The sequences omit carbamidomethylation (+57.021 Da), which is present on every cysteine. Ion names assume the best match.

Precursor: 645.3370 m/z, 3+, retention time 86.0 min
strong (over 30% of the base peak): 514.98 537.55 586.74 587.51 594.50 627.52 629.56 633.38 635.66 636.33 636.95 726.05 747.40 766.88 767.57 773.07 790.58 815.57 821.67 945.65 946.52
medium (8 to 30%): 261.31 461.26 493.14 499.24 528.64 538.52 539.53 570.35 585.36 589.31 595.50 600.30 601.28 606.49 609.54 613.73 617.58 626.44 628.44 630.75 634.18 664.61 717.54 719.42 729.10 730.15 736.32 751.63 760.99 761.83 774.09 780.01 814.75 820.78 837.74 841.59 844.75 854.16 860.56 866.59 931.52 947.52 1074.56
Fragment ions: 261.31: y2 | 461.26: y4 | 499.24: b5 | 537.55: b11(2+) | 570.35: b6 | 585.36: b12-H2O(2+) | 589.31: y5 | 594.50: b12(2+) | 747.40: y7 | 773.07: b16(2+) | 837.74: b17(2+) | 854.16: y17(2+) | 860.56: y8 | 931.52: y9 | 1074.56: b11
Rank 1: VQASLAANTFAITGQAENK
Est. probability: 90%
Elemental formula: C83H136N24O29
Calculated monoisotopic mass: 1932.9905 Da
Precursor error: -0.7 ppm
Explained intensity: 22%
Order not fixed by the main ion series: V1-Q2, A3-L5, A7-F10, T13-G14, N18-K19

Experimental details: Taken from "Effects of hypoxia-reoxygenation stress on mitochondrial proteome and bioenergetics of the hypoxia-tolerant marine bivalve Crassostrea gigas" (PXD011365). Source species: Magallana gigas. Sample conditions: material: gill mitochondria; extract: phosphoprotein-enriched mitochondrial proteins. Proteolytic enzyme: trypsin. The peptide ions were fragmented by CID. Fragment m/z values are accurate only to about 0.5.